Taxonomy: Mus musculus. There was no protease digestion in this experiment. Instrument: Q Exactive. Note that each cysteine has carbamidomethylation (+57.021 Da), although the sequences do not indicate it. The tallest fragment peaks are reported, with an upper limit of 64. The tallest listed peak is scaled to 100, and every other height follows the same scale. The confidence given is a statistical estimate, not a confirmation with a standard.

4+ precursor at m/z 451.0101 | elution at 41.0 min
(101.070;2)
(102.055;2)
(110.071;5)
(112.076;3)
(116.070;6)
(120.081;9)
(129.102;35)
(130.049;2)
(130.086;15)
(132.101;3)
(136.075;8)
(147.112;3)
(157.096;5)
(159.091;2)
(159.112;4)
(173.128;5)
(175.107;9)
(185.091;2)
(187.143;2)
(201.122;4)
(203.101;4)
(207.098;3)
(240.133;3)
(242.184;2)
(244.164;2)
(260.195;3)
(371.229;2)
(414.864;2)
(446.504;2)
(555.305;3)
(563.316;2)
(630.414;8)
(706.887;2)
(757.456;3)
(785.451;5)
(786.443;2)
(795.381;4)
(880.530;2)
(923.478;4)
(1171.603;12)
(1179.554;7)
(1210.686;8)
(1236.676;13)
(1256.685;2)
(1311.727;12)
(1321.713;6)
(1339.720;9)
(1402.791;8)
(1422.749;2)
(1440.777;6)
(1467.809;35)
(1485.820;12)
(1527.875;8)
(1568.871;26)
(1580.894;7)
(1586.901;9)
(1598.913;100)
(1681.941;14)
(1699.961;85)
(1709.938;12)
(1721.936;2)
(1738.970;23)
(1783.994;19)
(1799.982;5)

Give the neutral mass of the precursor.
(m/z − 1.00728) × 4 = 1800.011 Da.

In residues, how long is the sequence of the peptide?
Peptide length = 15 residues.

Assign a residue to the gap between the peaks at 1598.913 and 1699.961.
The interval measures 101.048 and matches threonine (T), residue mass 101.048.

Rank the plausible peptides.
TTAEREIVRDIKEKL
Confidence in the match: 0.99

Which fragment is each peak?
y13	1598.913
y14	1699.961
y14-18	1681.941
b10	1171.603
a2	175.107
y12	1527.875
y5	630.414
y13-18	1580.894
b2	203.101
y1	132.101
y2	260.195
b2-18	185.091
imm E	102.055
b12^2	706.887
precursor-18^4	446.504
y2-18	242.184
y3-18	371.229

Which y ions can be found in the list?
y1, y2, y5, y12, y13 and y14.

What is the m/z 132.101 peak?
The signal at m/z 132.101 corresponds to y1, namely the last residue (L), charge 1+.

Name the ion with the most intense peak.
The peak at m/z 1598.913 belongs to y13, i.e. the last 13 residues (AEREIVRDIKEKL), charge 1+.

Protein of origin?
Actin, cytoplasmic 2 (Actg1, P63260), residues 202 to 216; it is shared, with other genes numbering 6.